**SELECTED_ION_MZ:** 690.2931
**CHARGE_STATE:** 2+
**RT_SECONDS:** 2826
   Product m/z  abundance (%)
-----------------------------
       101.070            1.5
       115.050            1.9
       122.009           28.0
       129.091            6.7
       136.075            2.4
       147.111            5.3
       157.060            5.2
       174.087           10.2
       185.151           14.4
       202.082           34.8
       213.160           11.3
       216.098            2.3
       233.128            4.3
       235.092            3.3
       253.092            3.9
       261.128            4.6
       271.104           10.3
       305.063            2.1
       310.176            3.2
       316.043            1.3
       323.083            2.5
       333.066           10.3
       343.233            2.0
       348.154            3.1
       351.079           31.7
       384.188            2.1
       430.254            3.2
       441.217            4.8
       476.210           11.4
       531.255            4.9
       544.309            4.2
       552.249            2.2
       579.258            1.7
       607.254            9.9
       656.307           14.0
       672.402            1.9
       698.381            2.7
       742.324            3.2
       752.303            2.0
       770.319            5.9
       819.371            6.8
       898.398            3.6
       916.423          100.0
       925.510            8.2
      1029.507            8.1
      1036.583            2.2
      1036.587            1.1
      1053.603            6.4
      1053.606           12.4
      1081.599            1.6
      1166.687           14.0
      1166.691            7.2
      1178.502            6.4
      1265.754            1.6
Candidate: NSC(+45.99)IPYSQMYK, very strong
PTMs: methylthio (MMTS) blocking on C3
Elemental formula: C59H90N14O18S3
Monoisotopic mass: 1378.5720 Da
Error: -0.2 ppm
Explained intensity: 60%
Backbone bonds with an ion: 8 of 10
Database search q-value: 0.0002
Protein match: Riboflavin-binding protein (EOD39_6536, A0A444U9V3)
Protein positions: 151-161
Interpreted peaks: 916.42 y(7) | 202.08 b(2) | 351.08 b(3) | 656.31 y(5) | 476.21 internal PYSQ | 333.07 b(3)-H2O | 174.09 a(2) | 607.25 internal PYSQM | 1029.51 y(8) | 819.37 y(6) | 1178.50 y(9) | 770.32 internal PYSQMY | 147.11 y(1) | 441.22 y(3) | 310.18 y(2) | 348.15 internal PYS | 323.08 a(3) | 136.08 Y immonium | 216.10 internal SQ | 552.25 y(4)-NH3 | 101.07 Q immonium

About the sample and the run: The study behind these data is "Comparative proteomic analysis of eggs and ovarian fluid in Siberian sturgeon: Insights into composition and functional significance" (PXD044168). Sample source (organism): Acipenser baerii. The protease here was trypsin. Instrument for these spectra: Orbitrap Exploris 480.